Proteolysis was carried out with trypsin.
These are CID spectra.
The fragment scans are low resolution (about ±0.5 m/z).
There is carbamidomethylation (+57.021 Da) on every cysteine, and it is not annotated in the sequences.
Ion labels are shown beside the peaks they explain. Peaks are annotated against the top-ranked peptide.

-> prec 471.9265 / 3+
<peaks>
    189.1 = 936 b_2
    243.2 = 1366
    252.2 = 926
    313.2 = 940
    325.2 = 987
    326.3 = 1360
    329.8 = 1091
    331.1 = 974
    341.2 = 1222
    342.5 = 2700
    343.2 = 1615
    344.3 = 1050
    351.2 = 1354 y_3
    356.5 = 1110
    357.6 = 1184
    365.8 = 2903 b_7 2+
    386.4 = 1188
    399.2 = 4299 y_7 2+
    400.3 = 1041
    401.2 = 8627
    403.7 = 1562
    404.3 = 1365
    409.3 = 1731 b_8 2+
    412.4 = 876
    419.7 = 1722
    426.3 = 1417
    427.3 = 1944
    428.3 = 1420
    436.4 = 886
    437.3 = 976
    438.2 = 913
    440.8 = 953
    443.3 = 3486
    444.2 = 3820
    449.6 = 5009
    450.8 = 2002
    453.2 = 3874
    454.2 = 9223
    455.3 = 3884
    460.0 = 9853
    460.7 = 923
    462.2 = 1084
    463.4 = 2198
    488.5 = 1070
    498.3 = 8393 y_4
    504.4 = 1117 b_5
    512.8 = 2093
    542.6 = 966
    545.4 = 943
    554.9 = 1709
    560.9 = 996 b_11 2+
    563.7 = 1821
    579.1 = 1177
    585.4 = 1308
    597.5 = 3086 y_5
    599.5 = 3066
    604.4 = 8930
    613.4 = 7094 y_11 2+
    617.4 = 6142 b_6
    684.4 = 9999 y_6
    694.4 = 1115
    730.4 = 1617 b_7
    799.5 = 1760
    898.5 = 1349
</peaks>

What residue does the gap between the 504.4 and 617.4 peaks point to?
The observed gap, 113.0, agrees with the residue mass of leucine or isoleucine (L/I), 113.1.

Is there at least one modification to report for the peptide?
Modifications to report: none.

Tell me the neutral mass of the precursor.
The expression (m/z − 1.00728) × 3 evaluates to 1412.758 Da.

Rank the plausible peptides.
#1 STVSELLSVFGFK [99%]